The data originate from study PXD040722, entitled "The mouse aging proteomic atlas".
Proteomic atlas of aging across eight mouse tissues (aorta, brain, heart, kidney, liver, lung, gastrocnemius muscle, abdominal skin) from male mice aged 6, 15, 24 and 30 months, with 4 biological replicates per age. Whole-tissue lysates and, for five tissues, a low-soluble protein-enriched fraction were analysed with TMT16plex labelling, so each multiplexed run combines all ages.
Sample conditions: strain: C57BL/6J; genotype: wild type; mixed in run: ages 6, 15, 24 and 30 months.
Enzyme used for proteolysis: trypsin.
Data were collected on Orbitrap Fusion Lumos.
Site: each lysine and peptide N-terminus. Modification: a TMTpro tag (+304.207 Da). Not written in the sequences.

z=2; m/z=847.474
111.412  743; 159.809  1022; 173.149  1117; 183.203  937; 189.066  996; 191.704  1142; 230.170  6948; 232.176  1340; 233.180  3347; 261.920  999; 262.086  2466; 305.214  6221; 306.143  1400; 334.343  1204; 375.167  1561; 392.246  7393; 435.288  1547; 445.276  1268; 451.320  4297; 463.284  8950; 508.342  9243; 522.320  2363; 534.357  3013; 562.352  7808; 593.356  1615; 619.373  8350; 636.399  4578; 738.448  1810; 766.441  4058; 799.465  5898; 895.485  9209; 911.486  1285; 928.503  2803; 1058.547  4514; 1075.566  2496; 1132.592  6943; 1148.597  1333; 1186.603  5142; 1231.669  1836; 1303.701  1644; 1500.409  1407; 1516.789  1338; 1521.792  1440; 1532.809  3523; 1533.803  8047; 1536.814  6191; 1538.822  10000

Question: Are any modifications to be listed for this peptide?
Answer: No, none.

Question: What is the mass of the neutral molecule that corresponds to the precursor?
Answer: The neutral mass is 1692.933 Da, from (m/z − 1.00728) × 2.

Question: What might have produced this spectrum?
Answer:
1. SAVGFEYQGK [almost certain]

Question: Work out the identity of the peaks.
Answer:
305.214 → intact tag
392.246 → b1
435.288 → a2
445.276 → b2-H2O
451.320 → y1
463.284 → b2
508.342 → y2
534.357 → a3
562.352 → b3
619.373 → b4
636.399 → y3
738.448 → a5
766.441 → b5
799.465 → y4
895.485 → b6
911.486 → y5-NH3
928.503 → y5
1058.547 → b7
1075.566 → y6
1132.592 → y7
1186.603 → b8
1231.669 → y8

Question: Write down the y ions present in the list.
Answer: y1, y2, y3, y4, y5, y6, y7 and y8.

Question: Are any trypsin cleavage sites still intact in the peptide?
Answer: No missed cleavages.

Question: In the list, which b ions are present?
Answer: b1, b2, b3, b4, b5, b6, b7 and b8.

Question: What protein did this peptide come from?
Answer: Src substrate cortactin (Cttn, Q60598), residues 135 to 144.